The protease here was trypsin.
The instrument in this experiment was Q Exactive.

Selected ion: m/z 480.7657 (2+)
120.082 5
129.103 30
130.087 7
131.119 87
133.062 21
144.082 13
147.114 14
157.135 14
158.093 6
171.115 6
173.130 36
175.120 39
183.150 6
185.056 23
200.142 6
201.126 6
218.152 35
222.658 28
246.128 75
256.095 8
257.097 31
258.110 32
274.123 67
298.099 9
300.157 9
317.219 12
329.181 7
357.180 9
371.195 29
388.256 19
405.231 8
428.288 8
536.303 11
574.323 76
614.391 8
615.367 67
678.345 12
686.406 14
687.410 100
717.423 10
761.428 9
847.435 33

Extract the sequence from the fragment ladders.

For the precursor at m/z 480.7657 in charge state 2+, the neutral mass is 959.517 Da.

Reading the y ions from the C-terminus, with water plus a proton (19.018) as the start:
y1 147.114: +128.096 = K
y2 218.152: +71.038 = A
y3 317.219: +99.067 = V
y4 388.256: +71.037 = A
y? 574.323: +186.067 = a gap (could be W, or A + D, or E + G, in either order)
y? 687.410: +113.087 = L/I
y? 847.435: +160.025 = C(+57.02)
Gap from the last y ion to MH+: 113.09 = L/I

What the steps support is LC[Carbamidomethyl]L<186.067>AVAK; they leave the rest open. Read L as L or I.

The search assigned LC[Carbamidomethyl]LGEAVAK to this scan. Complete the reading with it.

186.067: GE, 186.064 by calculation
Calculated mass 959.511 Da; observed 959.517 Da.

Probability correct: 99%
Assignments: 687.410 = y7, 574.323 = y6, 246.128 = a2, 274.123 = b2, 218.152 = y2, 847.435 = y8, 258.110 = internal GEA, 129.103 = y1-H2O, 371.195 = internal LGEA, 388.256 = y4, 147.114 = y1, 317.219 = y3, 357.180 = internal GEAV, 300.157 = internal LGE, 130.087 = y1-NH3, 201.126 = y2-NH3, 200.142 = y2-H2O, 171.115 = internal LG